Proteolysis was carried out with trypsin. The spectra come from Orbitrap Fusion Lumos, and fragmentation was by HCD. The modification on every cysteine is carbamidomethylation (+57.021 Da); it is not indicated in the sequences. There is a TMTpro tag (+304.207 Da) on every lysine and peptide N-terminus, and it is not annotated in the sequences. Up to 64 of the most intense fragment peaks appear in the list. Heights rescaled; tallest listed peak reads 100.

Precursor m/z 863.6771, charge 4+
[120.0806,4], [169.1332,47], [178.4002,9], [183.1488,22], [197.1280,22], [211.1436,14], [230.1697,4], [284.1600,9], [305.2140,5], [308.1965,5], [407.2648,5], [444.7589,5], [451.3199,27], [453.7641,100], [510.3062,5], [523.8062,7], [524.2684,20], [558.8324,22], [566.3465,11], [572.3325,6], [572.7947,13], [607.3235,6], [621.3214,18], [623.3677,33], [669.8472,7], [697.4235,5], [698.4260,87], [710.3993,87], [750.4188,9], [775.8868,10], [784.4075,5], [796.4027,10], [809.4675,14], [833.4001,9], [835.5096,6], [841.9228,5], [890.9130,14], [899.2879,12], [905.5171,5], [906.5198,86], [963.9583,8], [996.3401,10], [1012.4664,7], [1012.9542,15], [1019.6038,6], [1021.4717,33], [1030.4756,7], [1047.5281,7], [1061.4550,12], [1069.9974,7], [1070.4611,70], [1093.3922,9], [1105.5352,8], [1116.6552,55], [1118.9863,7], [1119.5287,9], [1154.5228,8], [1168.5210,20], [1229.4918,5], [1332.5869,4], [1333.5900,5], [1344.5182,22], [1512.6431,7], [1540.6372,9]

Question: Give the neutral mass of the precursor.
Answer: Mass (neutral) 3450.679 Da, computed as (m/z − 1.00728) × 4.

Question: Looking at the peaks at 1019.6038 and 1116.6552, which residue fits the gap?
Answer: A gap of 97.0514 fits proline (P), residue mass 97.0528.

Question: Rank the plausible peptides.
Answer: GPRT[+79.9663]PPGPPPPDDDEDDPVPLPVSGDK (confidence 0.99)

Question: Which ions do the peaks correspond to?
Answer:
* 453.7641 = y(6)++
* 710.3993 = y(4)
* 698.4260 = b(4)-H3PO4
* 906.5198 = y(6)
* 1070.4611 = b(17)++
* 1116.6552 = y(8)
* 169.1332 = internal PV-CO
* 623.3677 = y(3)
* 1021.4717 = b(17)-H3PO4++
* 451.3199 = y(1)
* 183.1488 = internal PL-CO
* 197.1280 = internal PV
* 558.8324 = y(8)++
* 1168.5210 = b(19)++
* 524.2684 = b(7)++
* 621.3214 = b(9)++
* 1012.9542 = b(16)++
* 211.1436 = internal PL
* 890.9130 = b(14)++
* 809.4675 = y(5)
* 572.7947 = b(8)++
* 1061.4550 = b(17)-H2O++
* 566.3465 = y(2)
* 796.4027 = b(4)
* 775.8868 = b(12)++
* 833.4001 = b(13)++
* 1119.5287 = b(19)-H3PO4++
* 284.1600 = internal PVS
* 963.9583 = b(16)-H3PO4++
* 669.8472 = b(10)++
* 523.8062 = b(8)-H3PO4++
* 1047.5281 = b(7)
* 1069.9974 = b(18)-H3PO4++
* 1118.9863 = b(18)++
* 572.3325 = b(9)-H3PO4++
* 1019.6038 = y(7)
* 444.7589 = y(6)-H2O++
* 407.2648 = internal PVPL
* 305.2140 = tag ion
* 308.1965 = b(3)++
* 841.9228 = b(14)-H3PO4++
* 784.4075 = b(13)-H3PO4++
* 510.3062 = y(7)++

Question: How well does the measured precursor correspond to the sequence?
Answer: With a calculated m/z of 863.6783, the error comes to -1.4 ppm.

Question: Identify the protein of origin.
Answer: Protein virilizer homolog (VIRMA, Q69YN4), residues 181 to 207.